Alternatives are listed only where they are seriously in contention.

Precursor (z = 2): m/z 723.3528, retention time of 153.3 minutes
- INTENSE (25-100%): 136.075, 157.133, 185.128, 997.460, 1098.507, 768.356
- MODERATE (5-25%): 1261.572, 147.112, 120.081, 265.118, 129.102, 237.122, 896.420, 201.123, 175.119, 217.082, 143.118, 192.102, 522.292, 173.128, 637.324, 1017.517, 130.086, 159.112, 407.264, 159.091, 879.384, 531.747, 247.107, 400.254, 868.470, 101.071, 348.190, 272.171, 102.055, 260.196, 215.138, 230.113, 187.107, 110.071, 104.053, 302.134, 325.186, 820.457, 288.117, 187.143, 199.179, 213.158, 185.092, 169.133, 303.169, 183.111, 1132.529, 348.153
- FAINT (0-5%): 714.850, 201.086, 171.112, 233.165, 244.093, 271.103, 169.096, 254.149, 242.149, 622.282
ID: AIYTTQMDDFLK, 99%
Molecular formula: C65H100N14O21S
Theoretical neutral mass: 1444.6908 Da
Precursor mass error: +0.2 ppm
Bond coverage: 9 of 11
Protein's organism: Homo sapiens
Observed mass: 1444.691 Da
Residues the ladder does not order: A1-I2, M7-D8
Peak annotations:
immonium Q: 101.07
immonium M: 104.05
immonium F: 120.08
y1-H2O: 129.10
y1-NH3: 130.09
immonium Y: 136.08
y1: 147.11
a2: 157.13
b2: 185.13
internal TQ: 230.11
internal YT-CO: 237.12
internal YT-H2O: 247.11
y2: 260.20
internal YT: 265.12
b3: 348.19
y3: 407.26
y4: 522.29
y10-H2O^2+: 622.28
y6: 768.36
y7-NH3: 879.38
y7: 896.42
y8: 997.46
y9: 1098.51
y10: 1261.57

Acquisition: organism=Homo sapiens. Fragmentation method: HCD.